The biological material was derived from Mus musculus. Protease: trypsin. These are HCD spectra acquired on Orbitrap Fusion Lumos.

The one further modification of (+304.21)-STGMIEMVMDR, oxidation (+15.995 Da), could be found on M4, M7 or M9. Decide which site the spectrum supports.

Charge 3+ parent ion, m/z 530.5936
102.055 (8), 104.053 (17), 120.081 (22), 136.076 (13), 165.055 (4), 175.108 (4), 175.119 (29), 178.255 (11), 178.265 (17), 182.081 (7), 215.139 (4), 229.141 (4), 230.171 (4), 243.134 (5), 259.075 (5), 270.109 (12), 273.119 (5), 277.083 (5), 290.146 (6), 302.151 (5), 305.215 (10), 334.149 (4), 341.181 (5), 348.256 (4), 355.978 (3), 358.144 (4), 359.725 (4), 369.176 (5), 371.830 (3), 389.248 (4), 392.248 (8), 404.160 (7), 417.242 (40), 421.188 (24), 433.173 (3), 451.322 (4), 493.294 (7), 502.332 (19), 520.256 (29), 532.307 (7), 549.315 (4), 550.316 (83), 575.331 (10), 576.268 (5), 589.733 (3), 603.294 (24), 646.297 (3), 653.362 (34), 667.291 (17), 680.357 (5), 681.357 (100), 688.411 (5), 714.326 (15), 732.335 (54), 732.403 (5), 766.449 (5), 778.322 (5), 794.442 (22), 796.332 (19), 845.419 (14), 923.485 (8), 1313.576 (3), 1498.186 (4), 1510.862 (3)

y3+ at 421.188 and y4+ at 520.256 will fit M7 but will not fit M9. The evidence from b4+ at 681.357, b5+ at 794.442 and y6+ at 796.332 fits M7 and not M4. The residue carrying it is M7: (+304.21)-STGMIEM(+15.99)VMDR.

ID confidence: 0.99
Interpreted peaks:
ion	m/z
y1+	175.119
y2+	290.146
y3+	421.188
y4+	520.256
y5+	667.291
y5++	334.149
y6+	796.332
b1+	392.248
b2+	493.294
b3+	550.316
b4+	681.357
b5+	794.442
b6+	923.485
y2-NH3+	273.119
y3-NH3+	404.160
y5-CH4SO+	603.294
y5-CH4SO++	302.151
y6-CH4SO+	732.335
y6-H2O+	778.322
y7-CH4SO+	845.419
b3-H2O+	532.307
a4+	653.362
a5+	766.449
internal IE-CO	215.139
internal IE	243.134
internal EM(+15.99)-H2O	259.075
internal EM(+15.99)	277.083
immonium E	102.055
immonium M	104.053
tag ion	305.215